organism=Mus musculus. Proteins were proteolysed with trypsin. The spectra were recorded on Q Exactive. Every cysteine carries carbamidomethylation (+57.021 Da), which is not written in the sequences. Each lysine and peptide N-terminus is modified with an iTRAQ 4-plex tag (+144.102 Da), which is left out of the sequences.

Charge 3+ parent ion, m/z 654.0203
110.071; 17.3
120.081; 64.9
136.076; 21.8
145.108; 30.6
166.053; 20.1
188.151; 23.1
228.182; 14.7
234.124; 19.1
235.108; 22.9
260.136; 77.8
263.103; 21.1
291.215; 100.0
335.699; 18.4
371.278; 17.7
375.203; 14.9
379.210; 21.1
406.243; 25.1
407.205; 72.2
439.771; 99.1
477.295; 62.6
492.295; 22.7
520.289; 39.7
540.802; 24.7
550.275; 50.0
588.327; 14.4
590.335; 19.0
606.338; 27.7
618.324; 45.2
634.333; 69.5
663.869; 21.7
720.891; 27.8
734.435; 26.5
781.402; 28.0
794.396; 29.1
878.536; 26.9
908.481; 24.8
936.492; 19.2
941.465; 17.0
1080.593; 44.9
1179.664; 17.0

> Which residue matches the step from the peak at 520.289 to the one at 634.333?
Between the peaks lies a gap of 114.044, matching asparagine (N), for which the residue mass is 114.043.

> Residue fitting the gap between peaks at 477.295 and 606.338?
Spacing 129.043 -> glutamate (E), residue mass 129.043.

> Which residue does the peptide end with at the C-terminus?
Lysine, written K.

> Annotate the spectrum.
291.215: y1 | 477.295: y2 | 606.338: y3 | 878.536: y4 | 439.771: y4++ | 1080.593: y6 | 540.802: y6++ | 1179.664: y7 | 590.335: y7++ | 663.869: y8++ | 720.891: y9++ | 260.136: b1 | 407.205: b2 | 520.289: b3 | 634.333: b4 | 781.402: b5 | 588.327: y3-H2O | 379.210: a2 | 492.295: a3 | 375.203: FIN internal | 120.081: imm F | 145.108: tag ion

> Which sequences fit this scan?
DFINFVSDKEWK (prob. 99%)

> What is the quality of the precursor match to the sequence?
Theory gives m/z 654.0229; the error is then -3.9 ppm.